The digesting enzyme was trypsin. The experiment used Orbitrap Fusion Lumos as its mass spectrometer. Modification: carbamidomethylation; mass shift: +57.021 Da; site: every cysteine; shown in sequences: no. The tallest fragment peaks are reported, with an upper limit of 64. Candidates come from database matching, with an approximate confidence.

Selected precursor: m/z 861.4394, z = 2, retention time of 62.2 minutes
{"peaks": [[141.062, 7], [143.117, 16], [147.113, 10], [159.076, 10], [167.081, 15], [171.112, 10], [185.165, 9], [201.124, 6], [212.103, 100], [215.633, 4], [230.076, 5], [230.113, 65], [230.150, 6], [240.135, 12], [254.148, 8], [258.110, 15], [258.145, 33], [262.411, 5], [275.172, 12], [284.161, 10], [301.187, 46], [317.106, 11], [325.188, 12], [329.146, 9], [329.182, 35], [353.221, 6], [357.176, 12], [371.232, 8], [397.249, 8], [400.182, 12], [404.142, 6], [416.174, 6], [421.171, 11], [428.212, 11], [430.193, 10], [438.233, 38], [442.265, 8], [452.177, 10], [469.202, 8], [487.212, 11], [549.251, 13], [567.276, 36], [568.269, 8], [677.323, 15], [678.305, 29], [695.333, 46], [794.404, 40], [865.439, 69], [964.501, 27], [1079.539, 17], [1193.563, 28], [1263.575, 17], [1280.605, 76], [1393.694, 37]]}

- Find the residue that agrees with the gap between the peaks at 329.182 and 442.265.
  The gap amounts to 113.083; the matching residue is leucine or isoleucine (L/I) at residue mass 113.084.

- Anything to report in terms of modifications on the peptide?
  No.

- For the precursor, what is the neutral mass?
  Neutral mass: 1720.864 Da; formula: (m/z − 1.00728) × 2.

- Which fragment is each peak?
  147.113 -> y1, 275.172 -> y2, 438.233 -> y3, 567.276 -> y4, 695.333 -> y5, 794.404 -> y6, 865.439 -> y7, 964.501 -> y8, 1079.539 -> y9, 1280.605 -> y11, 1393.694 -> y12, 159.076 -> b2, 230.113 -> b3, 329.182 -> b4, 442.265 -> b5, 258.145 -> y2-NH3, 677.323 -> y5-H2O, 678.305 -> y5-NH3, 1263.575 -> y11-NH3, 212.103 -> b3-H2O, 301.187 -> a4, 143.117 -> int. AV-CO, 171.112 -> int. AV, 201.124 -> int. LS, 230.076 -> int. ND, 258.110 -> int. QE, 317.106 -> int. SND, 329.146 -> int. NDV, 357.176 -> int. VQE, 400.182 -> int. NDVA, 416.174 -> int. SNDV, 421.171 -> int. QEY, 428.212 -> int. AVQE, 430.193 -> int. LSND

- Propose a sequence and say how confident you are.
  ASAVLSNDVAVQEYQK (99%)

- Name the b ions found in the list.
  b2, b3, b4 and b5.

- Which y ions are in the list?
  y1, y2, y3, y4, y5, y6, y7, y8, y9, y11 and y12.